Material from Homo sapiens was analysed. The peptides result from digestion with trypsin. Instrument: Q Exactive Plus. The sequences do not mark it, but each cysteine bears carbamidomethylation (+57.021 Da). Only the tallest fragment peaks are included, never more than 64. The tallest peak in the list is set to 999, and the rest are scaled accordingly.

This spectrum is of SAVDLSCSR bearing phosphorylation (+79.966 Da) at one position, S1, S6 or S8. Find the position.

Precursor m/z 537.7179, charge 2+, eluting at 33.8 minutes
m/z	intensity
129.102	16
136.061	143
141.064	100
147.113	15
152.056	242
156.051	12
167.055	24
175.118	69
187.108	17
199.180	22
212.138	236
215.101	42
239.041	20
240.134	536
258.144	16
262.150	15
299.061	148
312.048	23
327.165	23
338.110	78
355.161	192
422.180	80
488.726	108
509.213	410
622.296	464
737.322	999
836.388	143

The site of modification is S1; the peptide is S(ph)AVDLSCSR. On the basis of y4 at 509.213, y5 at 622.296 and y6 at 737.322, the site that fits is S1, not S6. Looking at y4 at 509.213, y5 at 622.296 and y6 at 737.322, the match is with S1, not with S8.

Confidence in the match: high
Interpreted peaks: {"141.064": "b2-98", "175.118": "y1", "187.108": "VD-28 internal", "215.101": "VD internal", "239.041": "b2", "240.134": "b3-98", "262.150": "y2", "338.110": "b3", "355.161": "b4-98", "422.180": "y3", "488.726": "precursor-98(2+)", "509.213": "y4", "622.296": "y5", "737.322": "y6", "836.388": "y7"}